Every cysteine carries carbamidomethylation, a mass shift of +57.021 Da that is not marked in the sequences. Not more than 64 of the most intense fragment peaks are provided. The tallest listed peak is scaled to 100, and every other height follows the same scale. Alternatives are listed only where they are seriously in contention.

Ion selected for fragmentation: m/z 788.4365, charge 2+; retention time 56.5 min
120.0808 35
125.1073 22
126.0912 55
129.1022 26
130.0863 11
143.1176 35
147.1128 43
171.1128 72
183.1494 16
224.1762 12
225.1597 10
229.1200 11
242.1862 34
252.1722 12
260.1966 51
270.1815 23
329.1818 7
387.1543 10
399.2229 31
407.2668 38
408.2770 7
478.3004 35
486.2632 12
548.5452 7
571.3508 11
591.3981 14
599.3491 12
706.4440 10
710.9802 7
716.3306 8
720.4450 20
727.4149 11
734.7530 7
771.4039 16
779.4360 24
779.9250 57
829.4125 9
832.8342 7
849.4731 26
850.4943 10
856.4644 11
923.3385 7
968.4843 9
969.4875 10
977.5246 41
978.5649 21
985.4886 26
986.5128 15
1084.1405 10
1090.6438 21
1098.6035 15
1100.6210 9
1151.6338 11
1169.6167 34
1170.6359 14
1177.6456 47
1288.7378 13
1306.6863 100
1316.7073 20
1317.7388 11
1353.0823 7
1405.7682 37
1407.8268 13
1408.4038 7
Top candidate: (ac)-KVESLQEEIAFLK - 0.99
Modified residues: acetylation on the N-terminus
Chemical formula: C72H118N16O23
Calculated monoisotopic mass: 1574.8556 Da
Explained intensity: 66%
Bonds covered: 11 of 12
Taxon: Homo sapiens
Precursor neutral mass: 1574.858 Da
Fragment annotation:
147.1128 → y1 +K
260.1966 → y2 +L
407.2668 → y3 +F
478.3004 → y4 +A
591.3981 → y5 +I
849.4731 → y7 +EE
977.5246 → y8 +Q
1177.6456 → y10 +SL
1306.6863 → y11 +E
1405.7682 → y12 +V
171.1128 → b1 +(ac)-K
270.1815 → b2 +V
399.2229 → b3 +E
486.2632 → b4 +S
599.3491 → b5 +L
985.4886 → b8 +QEE
1169.6167 → b10 +IA
129.1022 → y1-H2O
130.0863 → y1-NH3
252.1722 → b2-H2O
143.1176 → a1
242.1862 → a2
779.4360 → precursor-H2O 2+
779.9250 → precursor-NH3 2+
229.1200 → VE internal
329.1818 → SLQ internal
387.1543 → QEE internal
120.0808 → imm F

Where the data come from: The sample analysed here came from Homo sapiens. The digestion used trypsin. MS2 fragmentation method: HCD.